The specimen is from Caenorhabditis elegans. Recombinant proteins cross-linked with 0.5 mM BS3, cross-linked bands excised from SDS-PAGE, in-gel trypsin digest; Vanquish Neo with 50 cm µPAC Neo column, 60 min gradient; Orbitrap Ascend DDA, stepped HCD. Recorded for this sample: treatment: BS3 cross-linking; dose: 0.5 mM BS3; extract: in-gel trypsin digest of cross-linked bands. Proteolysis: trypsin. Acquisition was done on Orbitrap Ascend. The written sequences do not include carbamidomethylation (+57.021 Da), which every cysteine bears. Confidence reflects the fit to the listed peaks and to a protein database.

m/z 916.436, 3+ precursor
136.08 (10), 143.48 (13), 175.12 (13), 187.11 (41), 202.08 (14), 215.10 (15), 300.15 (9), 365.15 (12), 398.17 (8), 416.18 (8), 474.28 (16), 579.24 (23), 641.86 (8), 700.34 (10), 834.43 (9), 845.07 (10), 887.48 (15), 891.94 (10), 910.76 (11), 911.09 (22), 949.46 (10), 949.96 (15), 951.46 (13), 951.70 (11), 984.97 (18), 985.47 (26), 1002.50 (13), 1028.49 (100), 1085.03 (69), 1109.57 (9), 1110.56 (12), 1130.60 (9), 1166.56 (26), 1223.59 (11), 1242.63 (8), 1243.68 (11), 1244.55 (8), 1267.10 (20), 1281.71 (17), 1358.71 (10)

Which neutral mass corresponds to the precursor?
2746.286 Da, which is the difference m/z − 1.00728 multiplied by 3.

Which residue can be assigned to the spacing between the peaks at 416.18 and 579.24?
Taking the difference yields 163.06, in agreement with tyrosine (Y), residue mass 163.06.

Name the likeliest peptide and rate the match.
DVSNYISADDTAHDLKDANIDWLR
How sure: 0.99

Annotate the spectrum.
175.12 [y1], 474.28 [y3], 887.48 [y7], 1002.50 [y8], 1130.60 [y9], 1243.68 [y10], 1358.71 [y11], 834.43 [y14++], 891.94 [y15++], 949.46 [y16++], 984.97 [y17++], 1028.49 [y18++], 1085.03 [y19++], 1166.56 [y20++], 1223.59 [y21++], 1267.10 [y22++], 845.07 [y22+++], 215.10 [b2], 416.18 [b4], 579.24 [b5], 985.47 [y8-NH3], 398.17 [b4-H2O], 187.11 [a2], 910.76 [prec-NH3+++], 202.08 [SN internal], 365.15 [SNY internal], 136.08 [immonium Y], 911.09 [prec-NH3+++ 13C], 949.96 [y16++ 13C]